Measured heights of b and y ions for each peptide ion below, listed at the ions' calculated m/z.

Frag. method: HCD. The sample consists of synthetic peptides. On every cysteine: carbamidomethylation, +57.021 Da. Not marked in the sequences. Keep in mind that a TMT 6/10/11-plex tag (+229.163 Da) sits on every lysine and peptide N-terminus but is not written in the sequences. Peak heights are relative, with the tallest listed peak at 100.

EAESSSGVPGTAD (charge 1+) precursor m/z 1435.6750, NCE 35
#1 205.082|1 "y(2)"
#2 306.130|1 "y(3)"
#3 359.213|24 "b(1)"
#4 430.250|15 "b(2)"
#5 460.204|17 "y(5)"
#6 559.292|31 "b(3)"
#7 646.325|18 "b(4)"
#8 733.357|17 "b(5)"
#9 820.389|28 "b(6)"
#10 877.410|100 "b(7)"
#11 976.478|34 "b(8)"
#12 1130.553|2 "b(10)"

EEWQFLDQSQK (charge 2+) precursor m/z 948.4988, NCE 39
#1 359.213|59 "b(1)"
#2 376.276|65 "y(1)"
#3 488.255|100 "b(2)"
#4 504.334|26 "y(2)"
#5 591.366|37 "y(3)"
#6 674.335|43 "b(3)"
#7 719.425|63 "y(4)"
#8 802.393|82 "b(4)"
#9 834.452|35 "y(5)"
#10 947.536|26 "y(6)"
#11 949.462|44 "b(5)"
#12 1062.546|19 "b(6)"
#13 1094.604|26 "y(7)"
#14 1177.573|47 "b(7)"
#15 1222.663|11 "y(8)"
#16 1305.631|10 "b(8)"
#17 1392.663|4 "b(9)"
#18 1408.742|10 "y(9)"
#19 1537.785|4 "y(10)"

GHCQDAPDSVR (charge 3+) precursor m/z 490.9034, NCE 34
#1 175.119|13 "y(1)"
#2 212.629|11 "b(2)(2+)"
#3 274.187|4 "y(2)"
#4 287.153|20 "y(5)(2+)"
#5 287.192|18 "b(1)"
#6 292.644|23 "b(3)(2+)"
#7 356.674|23 "b(4)(2+)"
#8 361.219|42 "y(3)"
#9 414.187|100 "b(5)(2+)"
#10 424.251|68 "b(2)"
#11 449.706|13 "b(6)(2+)"
#12 476.246|21 "y(4)"
#13 573.299|91 "y(5)"
#14 584.281|13 "b(3)"
#15 644.336|40 "y(6)"
#16 759.363|36 "y(7)"
#17 827.367|7 "b(5)"
#18 887.422|10 "y(8)"
#19 898.404|6 "b(6)"

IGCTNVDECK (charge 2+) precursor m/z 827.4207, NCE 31
#1 343.254|56 "b(1)"
#2 376.276|22 "y(1)"
#3 400.276|17 "b(2)"
#4 536.306|36 "y(2)"
#5 560.306|20 "b(3)"
#6 661.354|14 "b(4)"
#7 665.349|100 "y(3)"
#8 775.397|26 "b(5)"
#9 780.376|39 "y(4)"
#10 874.465|25 "b(6)"
#11 879.444|17 "y(5)"
#12 989.492|95 "b(7)"
#13 993.487|22 "y(6)"
#14 1094.535|20 "y(7)"
#15 1118.535|28 "b(8)"
#16 1254.566|13 "y(8)"
#17 1278.566|11 "b(9)"
#18 1311.587|89 "y(9)"

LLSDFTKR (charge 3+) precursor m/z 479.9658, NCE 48
#1 175.119|100 "y(1)"
#2 266.692|7 "y(2)(2+)"
#3 317.216|4 "y(3)(2+)"
#4 343.254|86 "b(1)"
#5 390.750|40 "y(4)(2+)"
#6 448.264|2 "y(5)(2+)"
#7 456.338|30 "b(2)"
#8 491.780|2 "y(6)(2+)"
#9 543.370|14 "b(3)"
#10 548.322|5 "y(7)(2+)"
#11 632.389|2 "b(7)(2+)"
#12 658.397|50 "b(4)"
#13 780.493|4 "y(4)"
#14 805.466|3 "b(5)"
#15 895.520|1 "y(5)"
#16 906.513|1 "b(6)"
#17 982.552|3 "y(6)"
#18 1095.636|3 "y(7)"

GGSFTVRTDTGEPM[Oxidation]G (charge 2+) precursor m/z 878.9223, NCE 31
#1 223.075|5 "y(2)"
#2 287.192|5 "b(1)"
#3 320.127|49 "y(3)"
#4 344.213|3 "b(2)"
#5 431.245|4 "b(3)"
#6 467.769|5 "b(7)(2+)"
#7 518.293|2 "b(8)(2+)"
#8 575.806|69 "b(9)(2+)"
#9 578.314|5 "b(4)"
#10 607.239|2 "y(6)"
#11 626.330|5 "b(10)(2+)"
#12 654.841|6 "b(11)(2+)"
#13 679.361|5 "b(5)"
#14 719.362|100 "b(12)(2+)"
#15 767.889|17 "b(13)(2+)"
#16 778.430|7 "b(6)"
#17 841.406|8 "b(14)(2+)"
#18 934.531|2 "b(7)"
#19 979.415|1 "y(9)"
#20 1150.605|6 "b(9)"
#21 1179.531|1 "y(11)"
#22 1437.717|17 "b(12)"

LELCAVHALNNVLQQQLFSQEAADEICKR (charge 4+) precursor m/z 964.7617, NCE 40
#1 175.119|8 "y(1)"
#2 343.254|6 "b(1)"
#3 403.249|3 "y(4)(2+)"
#4 467.771|14 "y(5)(2+)"
#5 472.297|14 "b(2)"
#6 525.284|1 "y(6)(2+)"
#7 526.792|77 "b(7)(2+)"
#8 532.377|3 "y(2)"
#9 560.803|2 "y(7)(2+)"
#10 562.310|49 "b(8)(2+)"
#11 585.381|12 "b(3)"
#12 596.321|7 "y(8)(2+)"
#13 618.852|16 "b(9)(2+)"
#14 660.843|3 "y(9)(2+)"
#15 675.874|24 "b(10)(2+)"
#16 692.407|6 "y(3)"
#17 724.872|9 "y(10)(2+)"
#18 732.895|37 "b(11)(2+)"
#19 745.412|30 "b(4)"
#20 768.388|13 "y(11)(2+)"
#21 782.429|22 "b(12)(2+)"
#22 805.492|7 "y(4)"
#23 816.449|72 "b(5)"
#24 838.971|4 "b(13)(2+)"
#25 841.922|12 "y(12)(2+)"
#26 898.464|9 "y(13)(2+)"
#27 903.001|2 "b(14)(2+)"
#28 915.517|100 "b(6)"
#29 934.534|21 "y(5)"
#30 962.493|5 "y(14)(2+)"
#31 1026.523|5 "y(15)(2+)"
#32 1031.059|1 "b(16)(2+)"
#33 1049.561|8 "y(6)"
#34 1052.576|10 "b(7)"
#35 1090.552|4 "y(16)(2+)"
#36 1120.598|8 "y(7)"
#37 1123.613|4 "b(8)"
#38 1147.094|6 "y(17)(2+)"
#39 1191.635|12 "y(8)"
#40 1196.628|1 "y(18)(2+)"
#41 1236.697|3 "b(9)"
#42 1320.678|6 "y(9)"
#43 1350.740|1 "b(10)"
#44 1448.736|5 "y(10)"
#45 1464.783|2 "b(11)"
#46 1535.769|12 "y(11)"
#47 1682.837|6 "y(12)"
#48 1795.921|2 "y(13)"